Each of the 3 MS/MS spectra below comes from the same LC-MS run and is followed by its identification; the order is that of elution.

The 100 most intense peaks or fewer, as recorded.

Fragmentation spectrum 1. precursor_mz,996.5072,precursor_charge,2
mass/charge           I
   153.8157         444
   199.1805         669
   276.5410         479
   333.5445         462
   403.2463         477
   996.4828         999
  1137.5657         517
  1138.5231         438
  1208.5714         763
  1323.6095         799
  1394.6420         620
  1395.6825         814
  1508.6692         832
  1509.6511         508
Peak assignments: 199.18: a2, 1137.57: y10, 1208.57: y11, 1323.61: y12, 1394.64: y13, 1508.67: y14
Candidate sequences:
1. ILGSLNADATAFEEQSGLR, fairly high, 90%
PTMs: none | Precursor mass error: +1.9 ppm | From protein: Aspartate-semialdehyde dehydrogenase (ASPBRDRAFT_51001, A0A1L9V2Q8)

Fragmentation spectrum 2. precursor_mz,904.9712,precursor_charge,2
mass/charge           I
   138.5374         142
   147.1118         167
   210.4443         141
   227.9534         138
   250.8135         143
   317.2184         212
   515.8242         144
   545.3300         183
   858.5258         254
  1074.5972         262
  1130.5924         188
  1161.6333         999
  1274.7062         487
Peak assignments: 147.11: y1, 317.22: y3, 545.33: y5, 858.53: y8, 1074.60: y10, 1161.63: y11, 1274.71: y12
Candidate sequences:
1. SSTC[Carbamidomethyl]VISSESIIDIGLK, fairly high, 90%
PTMs: carbamidomethylation on C4 | Precursor mass error: +2.3 ppm | From protein: FAD/NAD(P)-binding domain-containing protein (ASPBRDRAFT_30847, A0A1L9UHM4)

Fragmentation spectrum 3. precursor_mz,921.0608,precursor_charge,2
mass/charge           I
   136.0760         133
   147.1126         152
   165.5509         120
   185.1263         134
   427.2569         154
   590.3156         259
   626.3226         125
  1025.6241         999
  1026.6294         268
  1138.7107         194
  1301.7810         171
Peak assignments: 136.08: imm(Y), 147.11: y1, 185.13: b2, 1025.62: y10, 1026.63: y10 M+1, 1138.71: y11, 1301.78: y12
Candidate sequences:
1. LAIIEYIPLLASQLGVK, fairly high, 90%
PTMs: none | Precursor mass error: -0.2 ppm | From protein: Phosphatase PP2A regulatory subunit A/Splicing factor 3B subunit 1-like HEAT repeat domain-containing protein (ASPBRDRAFT_31397, A0A1L9UFR0)

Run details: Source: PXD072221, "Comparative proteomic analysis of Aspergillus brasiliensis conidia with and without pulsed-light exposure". The specimen is from Aspergillus brasiliensis CBS 101740. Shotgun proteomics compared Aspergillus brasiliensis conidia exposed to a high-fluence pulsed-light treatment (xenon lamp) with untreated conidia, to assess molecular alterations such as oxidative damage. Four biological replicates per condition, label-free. Conditions of this sample: strain: CBS 101740; material: conidia; treatment: untreated control; dose: 0 J/cm2. The proteins had been digested by trypsin. Which instrument? Q Exactive HF.